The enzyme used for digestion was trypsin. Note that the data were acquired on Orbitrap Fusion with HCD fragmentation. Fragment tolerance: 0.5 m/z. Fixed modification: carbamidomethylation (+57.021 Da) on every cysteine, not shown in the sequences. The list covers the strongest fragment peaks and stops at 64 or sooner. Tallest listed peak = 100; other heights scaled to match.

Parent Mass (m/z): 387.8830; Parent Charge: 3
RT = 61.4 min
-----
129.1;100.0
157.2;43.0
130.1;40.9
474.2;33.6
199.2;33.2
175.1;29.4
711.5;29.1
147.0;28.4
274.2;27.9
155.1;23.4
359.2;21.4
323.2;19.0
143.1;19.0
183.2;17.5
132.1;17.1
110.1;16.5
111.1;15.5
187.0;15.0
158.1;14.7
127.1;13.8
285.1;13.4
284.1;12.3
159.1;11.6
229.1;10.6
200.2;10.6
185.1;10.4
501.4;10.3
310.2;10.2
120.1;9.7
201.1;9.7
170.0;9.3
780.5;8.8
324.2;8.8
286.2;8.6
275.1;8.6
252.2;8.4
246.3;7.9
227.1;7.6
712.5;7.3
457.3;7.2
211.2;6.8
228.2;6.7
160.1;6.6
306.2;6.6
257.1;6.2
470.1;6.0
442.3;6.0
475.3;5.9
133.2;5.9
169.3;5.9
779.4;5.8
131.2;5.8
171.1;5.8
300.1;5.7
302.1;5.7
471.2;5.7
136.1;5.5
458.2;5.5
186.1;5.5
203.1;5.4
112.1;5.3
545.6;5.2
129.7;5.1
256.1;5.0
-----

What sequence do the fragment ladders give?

The precursor appears at m/z 387.8830 with charge 3+; its neutral mass is 1160.627 Da.

y-ion ladder, read starting at the C-terminus, from H2O plus a proton (19.018):
y1 147.0: +128.0 = K/Q
y2 310.2: +163.2 = Y
y3 457.3: +147.1 = F
y(n) 779.4: +322.1 = a stretch of undetermined residues
From the last y ion to the whole peptide (MH+): 382.2 = a stretch of undetermined residues

b ions in order from the N-terminus, measured from a proton (1.007):
b2 227.1: +226.1 = a gap that may be E + P, or L/I + L/I (this step gives no order)
b3 284.1: +57.0 = G

The complement of y 779.4 lies 99.1 from b 284.1: V

Result: [226.1 Da]GV[322.1 Da]FY(K/Q), incomplete where a mass is shown.

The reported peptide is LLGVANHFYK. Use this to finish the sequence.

226.1: LL, 226.168 by calculation
322.1: ANH, 322.139 by calculation
Calculated mass 1160.634 Da; observed 1160.627 Da.

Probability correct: 95%
Interpreted peaks: 110.1 = immonium H, 120.1 = immonium F, 129.1 = y(1)-H2O, 136.1 = immonium Y, 147.0 = y(1), 199.2 = a(2), 227.1 = b(2), 229.1 = y(3)++, 284.1 = b(3), 310.2 = y(2), 457.3 = y(3), 779.4 = y(6)